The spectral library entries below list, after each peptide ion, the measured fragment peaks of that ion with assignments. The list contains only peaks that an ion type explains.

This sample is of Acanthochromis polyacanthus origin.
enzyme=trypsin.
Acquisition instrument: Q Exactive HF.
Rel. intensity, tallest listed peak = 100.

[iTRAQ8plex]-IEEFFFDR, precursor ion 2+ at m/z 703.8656
102.055  4% (imm E); 112.087  5% (imm R-NH3); 158.092  9% (y1-NH3); 175.119  100% (y1); 273.118  12% (y2-NH3); 290.144  3% (y2); 305.210  24% (tag ion); 390.297  10% (a1); 418.294  34% (b1); 420.185  5% (y3-NH3);
437.217  4% (y3); 547.337  10% (b2); 584.278  5% (y4); 676.378  14% (b3); 731.352  21% (y5); 795.453  4% (a4); 823.445  12% (b4); 860.385  13% (y6); 989.436  24% (y7)
How sure: 99%